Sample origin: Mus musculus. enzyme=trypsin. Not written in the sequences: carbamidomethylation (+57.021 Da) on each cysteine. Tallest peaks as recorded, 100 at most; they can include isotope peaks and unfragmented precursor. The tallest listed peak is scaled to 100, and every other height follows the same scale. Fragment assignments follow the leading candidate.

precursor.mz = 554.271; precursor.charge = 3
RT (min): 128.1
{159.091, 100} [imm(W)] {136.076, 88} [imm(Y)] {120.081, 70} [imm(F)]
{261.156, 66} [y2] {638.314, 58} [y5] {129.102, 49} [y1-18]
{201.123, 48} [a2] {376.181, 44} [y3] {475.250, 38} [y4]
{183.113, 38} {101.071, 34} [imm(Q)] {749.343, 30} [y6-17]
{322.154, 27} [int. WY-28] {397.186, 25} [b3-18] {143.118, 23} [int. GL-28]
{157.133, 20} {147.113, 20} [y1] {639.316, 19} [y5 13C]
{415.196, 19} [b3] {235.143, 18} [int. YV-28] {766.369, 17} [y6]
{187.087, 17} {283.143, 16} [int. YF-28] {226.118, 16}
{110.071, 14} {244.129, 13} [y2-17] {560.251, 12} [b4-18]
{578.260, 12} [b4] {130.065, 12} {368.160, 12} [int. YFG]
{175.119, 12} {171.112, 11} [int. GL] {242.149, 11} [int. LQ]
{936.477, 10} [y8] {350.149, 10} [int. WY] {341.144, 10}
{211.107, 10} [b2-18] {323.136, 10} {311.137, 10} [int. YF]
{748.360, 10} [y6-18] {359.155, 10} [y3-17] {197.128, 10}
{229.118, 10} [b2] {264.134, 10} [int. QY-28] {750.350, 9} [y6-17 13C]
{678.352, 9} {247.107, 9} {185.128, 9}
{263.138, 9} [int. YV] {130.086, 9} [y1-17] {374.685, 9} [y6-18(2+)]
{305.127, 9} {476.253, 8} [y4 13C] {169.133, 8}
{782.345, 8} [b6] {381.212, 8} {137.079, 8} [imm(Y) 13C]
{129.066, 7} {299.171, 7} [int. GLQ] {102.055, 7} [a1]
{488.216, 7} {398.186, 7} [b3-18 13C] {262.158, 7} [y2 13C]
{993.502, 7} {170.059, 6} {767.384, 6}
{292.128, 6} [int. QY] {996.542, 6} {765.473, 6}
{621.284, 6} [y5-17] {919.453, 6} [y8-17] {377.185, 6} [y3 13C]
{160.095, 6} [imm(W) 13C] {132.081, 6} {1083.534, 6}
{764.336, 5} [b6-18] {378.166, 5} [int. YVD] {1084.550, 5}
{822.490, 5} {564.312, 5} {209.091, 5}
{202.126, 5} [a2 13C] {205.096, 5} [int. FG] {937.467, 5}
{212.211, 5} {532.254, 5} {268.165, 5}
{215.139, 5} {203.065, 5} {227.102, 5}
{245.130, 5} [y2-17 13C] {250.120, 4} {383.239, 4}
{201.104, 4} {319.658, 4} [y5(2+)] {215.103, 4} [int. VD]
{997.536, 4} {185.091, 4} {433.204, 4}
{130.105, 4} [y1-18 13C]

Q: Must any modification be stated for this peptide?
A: No modifications to list.

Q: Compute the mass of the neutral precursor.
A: The calculation (m/z − 1.00728) × 3 returns 1659.791 Da.

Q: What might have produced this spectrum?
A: EVWYFGLQYVDNK 99%

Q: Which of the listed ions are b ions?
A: b2, b3, b4 and b6.

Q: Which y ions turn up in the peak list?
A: y1, y2, y3, y4, y5, y6 and y8.

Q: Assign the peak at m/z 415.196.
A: The annotation at m/z 415.196 is b3, which stands for the first 3 residues (EVW), charge 1+.

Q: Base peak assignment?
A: Assignment for m/z 159.091: imm(W), i.e. the immonium ion of tryptophan.